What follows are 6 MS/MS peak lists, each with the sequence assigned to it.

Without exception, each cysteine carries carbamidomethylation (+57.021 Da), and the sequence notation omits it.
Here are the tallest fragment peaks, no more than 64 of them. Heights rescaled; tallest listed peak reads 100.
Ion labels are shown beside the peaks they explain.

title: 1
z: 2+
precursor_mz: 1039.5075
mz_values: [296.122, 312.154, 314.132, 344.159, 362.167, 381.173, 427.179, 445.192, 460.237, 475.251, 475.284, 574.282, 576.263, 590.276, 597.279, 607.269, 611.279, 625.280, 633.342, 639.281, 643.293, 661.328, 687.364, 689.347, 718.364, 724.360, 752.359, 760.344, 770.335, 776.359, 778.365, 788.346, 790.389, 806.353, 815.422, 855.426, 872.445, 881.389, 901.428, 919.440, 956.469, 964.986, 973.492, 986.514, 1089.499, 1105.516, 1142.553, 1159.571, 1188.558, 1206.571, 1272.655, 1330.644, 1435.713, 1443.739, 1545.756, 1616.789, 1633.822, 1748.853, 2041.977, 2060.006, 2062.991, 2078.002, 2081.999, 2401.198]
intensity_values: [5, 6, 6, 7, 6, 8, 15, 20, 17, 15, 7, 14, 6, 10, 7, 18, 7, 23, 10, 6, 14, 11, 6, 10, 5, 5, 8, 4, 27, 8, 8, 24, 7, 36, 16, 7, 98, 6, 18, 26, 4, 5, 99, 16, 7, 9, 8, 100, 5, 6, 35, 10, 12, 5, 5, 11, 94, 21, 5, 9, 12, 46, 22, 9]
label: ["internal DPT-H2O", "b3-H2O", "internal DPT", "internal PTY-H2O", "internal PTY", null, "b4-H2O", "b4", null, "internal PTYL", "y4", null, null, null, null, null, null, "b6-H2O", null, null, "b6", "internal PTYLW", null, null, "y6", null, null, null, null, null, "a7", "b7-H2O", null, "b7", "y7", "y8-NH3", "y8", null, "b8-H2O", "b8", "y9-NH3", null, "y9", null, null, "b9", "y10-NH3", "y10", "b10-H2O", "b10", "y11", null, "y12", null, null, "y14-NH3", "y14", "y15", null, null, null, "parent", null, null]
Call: ETVDPTYLWTGPNENTLK
Reliability: 99%
Neutral mass: 2077.000 Da

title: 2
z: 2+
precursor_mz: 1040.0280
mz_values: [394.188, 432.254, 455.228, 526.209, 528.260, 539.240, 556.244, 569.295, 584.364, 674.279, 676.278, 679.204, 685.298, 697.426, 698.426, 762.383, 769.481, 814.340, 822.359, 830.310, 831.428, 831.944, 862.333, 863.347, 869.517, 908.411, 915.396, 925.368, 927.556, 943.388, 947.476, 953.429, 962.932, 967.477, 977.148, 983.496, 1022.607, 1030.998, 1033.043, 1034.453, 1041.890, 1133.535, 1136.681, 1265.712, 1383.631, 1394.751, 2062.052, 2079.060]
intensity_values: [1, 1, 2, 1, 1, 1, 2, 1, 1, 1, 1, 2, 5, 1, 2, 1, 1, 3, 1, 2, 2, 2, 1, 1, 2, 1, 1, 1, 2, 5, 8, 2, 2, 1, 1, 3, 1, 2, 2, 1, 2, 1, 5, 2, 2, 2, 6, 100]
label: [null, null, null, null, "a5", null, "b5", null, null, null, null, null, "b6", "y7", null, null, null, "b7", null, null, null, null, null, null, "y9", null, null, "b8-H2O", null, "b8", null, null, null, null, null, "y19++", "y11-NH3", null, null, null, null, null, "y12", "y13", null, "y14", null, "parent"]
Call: ISMSHEEEPLGTAGPLALAR
Reliability: 90%
Neutral mass: 2078.041 Da

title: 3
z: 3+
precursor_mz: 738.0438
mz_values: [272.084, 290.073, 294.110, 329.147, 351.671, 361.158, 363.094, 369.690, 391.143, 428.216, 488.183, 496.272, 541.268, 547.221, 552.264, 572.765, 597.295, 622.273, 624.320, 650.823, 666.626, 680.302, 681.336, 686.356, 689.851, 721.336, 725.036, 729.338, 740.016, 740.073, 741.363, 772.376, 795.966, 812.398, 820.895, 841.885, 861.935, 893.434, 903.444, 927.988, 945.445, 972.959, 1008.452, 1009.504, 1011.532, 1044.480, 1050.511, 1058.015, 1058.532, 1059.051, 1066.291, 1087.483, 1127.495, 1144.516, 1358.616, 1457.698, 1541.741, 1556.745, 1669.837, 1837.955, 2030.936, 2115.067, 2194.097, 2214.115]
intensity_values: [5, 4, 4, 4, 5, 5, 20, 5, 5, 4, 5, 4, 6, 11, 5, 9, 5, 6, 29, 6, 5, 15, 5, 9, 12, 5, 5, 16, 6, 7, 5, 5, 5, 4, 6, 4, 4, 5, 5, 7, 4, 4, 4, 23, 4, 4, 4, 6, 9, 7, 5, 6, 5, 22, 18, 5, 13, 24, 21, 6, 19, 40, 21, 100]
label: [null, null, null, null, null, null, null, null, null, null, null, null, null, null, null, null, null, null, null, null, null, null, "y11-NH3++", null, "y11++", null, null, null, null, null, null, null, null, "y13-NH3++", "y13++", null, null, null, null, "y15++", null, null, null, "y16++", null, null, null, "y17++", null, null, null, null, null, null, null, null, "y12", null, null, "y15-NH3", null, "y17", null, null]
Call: PPYTIVYFPVRGRCEAMR
Reliability: 90%
Neutral mass: 2211.110 Da

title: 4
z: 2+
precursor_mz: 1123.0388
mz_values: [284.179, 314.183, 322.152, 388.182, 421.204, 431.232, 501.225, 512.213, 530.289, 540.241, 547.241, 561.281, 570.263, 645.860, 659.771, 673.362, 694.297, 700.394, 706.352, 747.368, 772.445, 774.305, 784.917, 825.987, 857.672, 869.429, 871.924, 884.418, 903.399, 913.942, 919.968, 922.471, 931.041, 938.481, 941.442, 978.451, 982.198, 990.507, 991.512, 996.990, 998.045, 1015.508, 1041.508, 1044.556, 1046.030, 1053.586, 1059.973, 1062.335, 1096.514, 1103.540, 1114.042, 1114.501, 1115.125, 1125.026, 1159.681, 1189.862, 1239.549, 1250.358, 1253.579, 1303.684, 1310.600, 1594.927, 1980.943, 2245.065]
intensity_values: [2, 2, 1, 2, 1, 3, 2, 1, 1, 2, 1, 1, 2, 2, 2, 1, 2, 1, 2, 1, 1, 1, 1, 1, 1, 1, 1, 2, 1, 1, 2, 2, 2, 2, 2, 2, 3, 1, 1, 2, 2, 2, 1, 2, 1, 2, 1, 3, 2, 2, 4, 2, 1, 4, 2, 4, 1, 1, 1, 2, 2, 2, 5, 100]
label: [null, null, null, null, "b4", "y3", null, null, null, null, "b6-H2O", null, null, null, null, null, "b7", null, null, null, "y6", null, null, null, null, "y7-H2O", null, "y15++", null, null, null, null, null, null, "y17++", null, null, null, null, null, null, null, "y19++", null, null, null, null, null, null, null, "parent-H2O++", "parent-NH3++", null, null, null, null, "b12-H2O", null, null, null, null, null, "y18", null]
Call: YTVGGSETFDSLTDLVEHFK
Reliability: 90%
Neutral mass: 2244.063 Da

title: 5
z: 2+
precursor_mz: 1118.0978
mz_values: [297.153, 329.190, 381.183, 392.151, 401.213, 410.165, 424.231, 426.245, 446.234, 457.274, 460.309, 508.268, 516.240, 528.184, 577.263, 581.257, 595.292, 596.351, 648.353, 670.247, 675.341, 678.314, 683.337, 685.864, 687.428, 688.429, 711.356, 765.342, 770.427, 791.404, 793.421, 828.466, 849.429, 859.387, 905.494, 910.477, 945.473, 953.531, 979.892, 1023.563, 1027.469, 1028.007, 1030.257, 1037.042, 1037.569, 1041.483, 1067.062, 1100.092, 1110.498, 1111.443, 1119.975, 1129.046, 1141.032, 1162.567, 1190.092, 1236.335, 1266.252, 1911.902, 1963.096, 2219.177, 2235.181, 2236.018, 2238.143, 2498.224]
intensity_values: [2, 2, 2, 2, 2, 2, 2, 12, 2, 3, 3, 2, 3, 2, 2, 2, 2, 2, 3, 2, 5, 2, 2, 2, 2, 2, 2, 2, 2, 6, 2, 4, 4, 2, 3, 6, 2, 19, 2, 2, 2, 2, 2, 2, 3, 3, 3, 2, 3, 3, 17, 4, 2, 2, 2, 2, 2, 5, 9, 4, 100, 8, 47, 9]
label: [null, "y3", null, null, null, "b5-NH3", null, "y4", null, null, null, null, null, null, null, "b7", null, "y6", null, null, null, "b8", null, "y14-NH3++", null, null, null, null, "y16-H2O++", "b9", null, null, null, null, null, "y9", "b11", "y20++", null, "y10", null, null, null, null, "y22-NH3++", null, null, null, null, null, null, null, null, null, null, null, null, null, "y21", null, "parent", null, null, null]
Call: GSQGPPGPIGPPGLIGEQGIPGPR
Reliability: 90%
Neutral mass: 2234.181 Da

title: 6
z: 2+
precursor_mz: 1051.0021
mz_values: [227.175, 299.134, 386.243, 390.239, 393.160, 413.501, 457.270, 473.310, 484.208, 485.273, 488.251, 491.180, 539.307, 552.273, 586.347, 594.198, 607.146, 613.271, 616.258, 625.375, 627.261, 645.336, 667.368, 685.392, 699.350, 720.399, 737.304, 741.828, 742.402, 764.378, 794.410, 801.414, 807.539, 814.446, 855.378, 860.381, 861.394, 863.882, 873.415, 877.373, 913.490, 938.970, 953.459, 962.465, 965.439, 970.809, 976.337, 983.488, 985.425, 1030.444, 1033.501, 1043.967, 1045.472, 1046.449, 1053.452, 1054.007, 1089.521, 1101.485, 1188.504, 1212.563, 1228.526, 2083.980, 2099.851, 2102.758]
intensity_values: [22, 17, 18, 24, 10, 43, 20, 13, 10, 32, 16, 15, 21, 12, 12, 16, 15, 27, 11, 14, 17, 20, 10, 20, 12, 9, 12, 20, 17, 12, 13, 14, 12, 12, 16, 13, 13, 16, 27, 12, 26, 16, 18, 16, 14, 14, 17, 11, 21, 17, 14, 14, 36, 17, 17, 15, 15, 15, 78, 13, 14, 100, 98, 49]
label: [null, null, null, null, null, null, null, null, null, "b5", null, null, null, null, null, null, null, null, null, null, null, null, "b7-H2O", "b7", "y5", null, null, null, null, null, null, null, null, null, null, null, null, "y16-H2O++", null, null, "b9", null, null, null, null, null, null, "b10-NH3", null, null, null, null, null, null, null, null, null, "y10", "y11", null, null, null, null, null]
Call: ATAIQVTDISGGCGAM[+15.9949]YEIK
Reliability: 90%
Neutral mass: 2099.990 Da

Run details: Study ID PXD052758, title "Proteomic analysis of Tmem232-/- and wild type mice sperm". The origin of the sample is Mus musculus. Proteins were subjected to digestion with trypsin. Run on timsTOF Pro. Charge deconvolution was applied to those fragments whose charge was readable.